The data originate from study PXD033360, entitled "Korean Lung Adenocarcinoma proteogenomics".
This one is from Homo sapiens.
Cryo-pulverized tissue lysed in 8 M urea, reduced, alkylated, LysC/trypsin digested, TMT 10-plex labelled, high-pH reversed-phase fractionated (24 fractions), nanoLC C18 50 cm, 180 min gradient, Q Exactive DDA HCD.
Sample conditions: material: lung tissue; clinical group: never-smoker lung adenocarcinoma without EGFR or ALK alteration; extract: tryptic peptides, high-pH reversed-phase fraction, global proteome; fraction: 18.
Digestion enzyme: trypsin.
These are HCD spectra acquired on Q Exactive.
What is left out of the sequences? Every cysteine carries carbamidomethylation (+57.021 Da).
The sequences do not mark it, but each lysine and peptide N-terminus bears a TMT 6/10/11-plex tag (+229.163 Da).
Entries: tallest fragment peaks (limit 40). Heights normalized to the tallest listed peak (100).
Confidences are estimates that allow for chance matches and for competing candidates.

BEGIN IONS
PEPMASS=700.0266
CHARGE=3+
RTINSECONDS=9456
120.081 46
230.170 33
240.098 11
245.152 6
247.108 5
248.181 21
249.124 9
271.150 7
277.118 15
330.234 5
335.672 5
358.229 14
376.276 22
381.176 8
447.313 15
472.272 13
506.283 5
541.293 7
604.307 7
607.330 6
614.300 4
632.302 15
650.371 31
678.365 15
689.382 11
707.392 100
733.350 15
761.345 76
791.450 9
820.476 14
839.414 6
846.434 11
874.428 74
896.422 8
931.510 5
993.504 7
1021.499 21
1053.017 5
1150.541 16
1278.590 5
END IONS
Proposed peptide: QNCELFEQLGE(-h2o)YK
Match probability: 0.85
Mods: dehydration on E11
Molecular formula: C88[13C]8H146N20[15N]2O28S
Bond coverage: 11 of 12
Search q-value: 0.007
Taxon: Homo sapiens
Precursor neutral mass: 2097.058 Da
Order taken from the database: E11-Y12
Identified fragments:
120.08  imm(F)
230.17  whole tag
249.12  internal-FE-CO
277.12  internal-FE
330.23  a1
358.23  b1
376.28  y1
472.27  b2
604.31  a3
632.30  b3
650.37  y3
689.38  y4-H2O
707.39  y4
733.35  a4
761.35  b4
820.48  y5
846.43  a5
874.43  b5
931.51  y6-NH3
993.50  a6
1021.50  b6
1150.54  b7
1278.59  b8